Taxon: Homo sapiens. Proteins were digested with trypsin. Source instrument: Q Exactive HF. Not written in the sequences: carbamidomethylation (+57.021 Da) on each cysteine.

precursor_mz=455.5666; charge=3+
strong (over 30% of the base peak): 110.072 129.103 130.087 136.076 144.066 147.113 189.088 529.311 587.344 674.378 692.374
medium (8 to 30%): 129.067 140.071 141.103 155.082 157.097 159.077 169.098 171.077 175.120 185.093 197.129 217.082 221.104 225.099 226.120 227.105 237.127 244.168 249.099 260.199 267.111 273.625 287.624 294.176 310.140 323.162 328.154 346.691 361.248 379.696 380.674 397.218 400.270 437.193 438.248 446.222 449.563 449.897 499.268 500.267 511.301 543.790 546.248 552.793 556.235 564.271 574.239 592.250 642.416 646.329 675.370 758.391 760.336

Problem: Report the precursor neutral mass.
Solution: First m/z − 1.00728, then × 3: 1363.678 Da.

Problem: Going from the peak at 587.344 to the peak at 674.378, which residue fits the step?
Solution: The spacing comes out at 87.034. That corresponds to serine (S), residue mass 87.032.

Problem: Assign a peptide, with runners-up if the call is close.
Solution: ETHSHVSPETIK, 0.98

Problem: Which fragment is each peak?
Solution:
| m/z | ion |
|---|---|
| 110.072 | immonium H |
| 129.103 | y1-H2O |
| 130.087 | y1-NH3 |
| 147.113 | y1 |
| 260.199 | y2 |
| 287.624 | b5-H2O++ |
| 294.176 | y5++ |
| 310.140 | internal PET-H2O |
| 328.154 | internal PET |
| 361.248 | y3 |
| 380.674 | b7-H2O++ |
| 449.563 | precursor-H2O+++ |
| 449.897 | precursor-NH3+++ |
| 499.268 | y9++ |
| 574.239 | b5-H2O |
| 587.344 | y5 |
| 592.250 | b5 |
| 674.378 | y6 |
| 760.336 | b7-H2O |

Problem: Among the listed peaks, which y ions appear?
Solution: y1, y2, y3, y5, y6 and y9.

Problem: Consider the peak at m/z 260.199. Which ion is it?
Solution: The m/z 260.199 peak is y2, meaning the last 2 residues (IK), charge 1+.

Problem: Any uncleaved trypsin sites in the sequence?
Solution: The peptide contains none.

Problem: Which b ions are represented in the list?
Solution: b5.